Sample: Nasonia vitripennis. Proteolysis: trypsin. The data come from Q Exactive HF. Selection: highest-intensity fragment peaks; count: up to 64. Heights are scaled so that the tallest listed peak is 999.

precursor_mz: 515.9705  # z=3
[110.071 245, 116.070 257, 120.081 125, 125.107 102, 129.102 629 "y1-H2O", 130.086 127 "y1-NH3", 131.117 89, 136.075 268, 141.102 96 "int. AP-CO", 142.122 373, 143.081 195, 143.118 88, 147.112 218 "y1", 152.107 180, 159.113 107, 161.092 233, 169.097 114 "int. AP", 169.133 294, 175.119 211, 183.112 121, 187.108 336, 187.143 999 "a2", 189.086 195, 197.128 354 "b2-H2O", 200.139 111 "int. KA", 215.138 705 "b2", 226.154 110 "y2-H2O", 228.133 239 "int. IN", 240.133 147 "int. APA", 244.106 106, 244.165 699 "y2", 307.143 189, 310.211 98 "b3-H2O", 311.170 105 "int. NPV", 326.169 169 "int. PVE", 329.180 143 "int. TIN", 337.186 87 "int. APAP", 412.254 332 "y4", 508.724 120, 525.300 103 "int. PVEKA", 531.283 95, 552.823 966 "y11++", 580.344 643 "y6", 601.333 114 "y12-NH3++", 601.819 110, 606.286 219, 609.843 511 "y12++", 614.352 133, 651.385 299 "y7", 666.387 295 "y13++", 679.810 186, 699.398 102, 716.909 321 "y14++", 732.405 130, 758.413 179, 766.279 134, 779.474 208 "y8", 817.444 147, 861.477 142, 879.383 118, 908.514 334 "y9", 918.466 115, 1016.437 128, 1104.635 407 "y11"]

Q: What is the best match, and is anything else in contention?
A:
  LTINPVEKAPAPAPK (confident, 99%)

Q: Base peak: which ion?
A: The m/z 187.143 peak is a2, meaning the first 2 residues (LT), charge 1+, minus CO.

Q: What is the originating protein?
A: non-specific serine/threonine protein kinase (A0A7M7T6N7), residues 9235 to 9249 (other genes whose proteins hold it: 9).